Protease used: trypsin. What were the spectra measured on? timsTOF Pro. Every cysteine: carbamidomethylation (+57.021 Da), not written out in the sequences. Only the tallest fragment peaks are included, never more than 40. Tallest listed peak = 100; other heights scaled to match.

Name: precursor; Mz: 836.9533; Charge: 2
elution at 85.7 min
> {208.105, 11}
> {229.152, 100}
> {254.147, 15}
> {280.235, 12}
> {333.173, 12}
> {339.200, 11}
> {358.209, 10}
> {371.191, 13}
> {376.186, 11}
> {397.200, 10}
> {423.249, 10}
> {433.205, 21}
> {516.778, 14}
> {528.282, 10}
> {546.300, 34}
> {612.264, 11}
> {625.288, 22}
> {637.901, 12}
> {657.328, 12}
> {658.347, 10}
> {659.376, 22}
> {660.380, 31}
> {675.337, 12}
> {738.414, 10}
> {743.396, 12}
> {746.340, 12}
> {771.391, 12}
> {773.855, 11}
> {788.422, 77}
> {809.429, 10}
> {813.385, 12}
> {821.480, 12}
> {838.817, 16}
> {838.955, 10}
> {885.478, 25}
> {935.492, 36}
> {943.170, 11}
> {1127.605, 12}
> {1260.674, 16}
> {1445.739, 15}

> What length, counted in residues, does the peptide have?
Residues: 15.

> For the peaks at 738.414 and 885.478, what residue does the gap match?
A gap of 147.064 fits phenylalanine (F), residue mass 147.068.

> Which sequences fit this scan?
DLFGLLEFPNIGQPL
Confidence: secure, 99%

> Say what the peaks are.
y2 at 229.152; y7 at 738.414; y8 at 885.478; y10 at 1127.605; b3 at 376.186; b4 at 433.205; b5 at 546.300; b6 at 659.376; b7 at 788.422; b8 at 935.492; y3-H2O at 339.200; b5-H2O at 528.282

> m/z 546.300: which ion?
m/z 546.300 represents b5, namely the first 5 residues (DLFGL), charge 1+.

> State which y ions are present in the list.
y2, y7, y8 and y10.

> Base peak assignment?
The m/z 229.152 peak is y2, meaning the last 2 residues (PL), charge 1+.